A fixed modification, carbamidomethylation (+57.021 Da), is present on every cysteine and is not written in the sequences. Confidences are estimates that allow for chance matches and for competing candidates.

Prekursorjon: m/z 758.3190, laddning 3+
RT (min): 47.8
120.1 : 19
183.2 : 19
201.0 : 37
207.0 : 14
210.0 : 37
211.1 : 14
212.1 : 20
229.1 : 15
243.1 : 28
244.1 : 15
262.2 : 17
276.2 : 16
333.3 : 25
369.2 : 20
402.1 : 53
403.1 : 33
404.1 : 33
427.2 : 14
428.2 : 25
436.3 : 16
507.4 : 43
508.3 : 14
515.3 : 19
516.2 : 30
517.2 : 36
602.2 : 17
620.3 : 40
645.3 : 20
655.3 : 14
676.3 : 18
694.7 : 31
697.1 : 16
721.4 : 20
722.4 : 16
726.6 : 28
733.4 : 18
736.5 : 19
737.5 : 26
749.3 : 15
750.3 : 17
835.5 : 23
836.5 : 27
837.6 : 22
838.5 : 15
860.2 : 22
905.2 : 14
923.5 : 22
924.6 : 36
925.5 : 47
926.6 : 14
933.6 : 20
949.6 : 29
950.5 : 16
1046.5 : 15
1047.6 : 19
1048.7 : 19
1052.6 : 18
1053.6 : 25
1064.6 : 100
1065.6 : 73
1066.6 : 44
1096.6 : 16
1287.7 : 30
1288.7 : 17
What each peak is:
276.2 → y2 +TR
436.3 → y3 +C
507.4 → y4 +A
620.3 → y5 +L
721.4 → y6 +T
949.6 → y9 +GGN
1064.6 → y10 +N(+0.98)
1096.6 → b10
1047.6 → y10-NH3
508.3 → y4 isotope
950.5 → y9 isotope
1065.6 → y10 isotope
Top hit: EGICGSCAM(+15.99)NIN(+0.98)GGNTLACTR
Confidence in the match: 0.70
Other contenders: EGICGSCAM(+15.99)NINGGN(+0.98)TLACTR [0.25]
The fragments leave the site open.
Measured neutral mass: 2271.935 Da

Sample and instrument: Cleavage enzyme: trypsin. Measurements were performed with Orbitrap Eclipse as the instrument. Expect fragment mass errors of up to 0.5 m/z.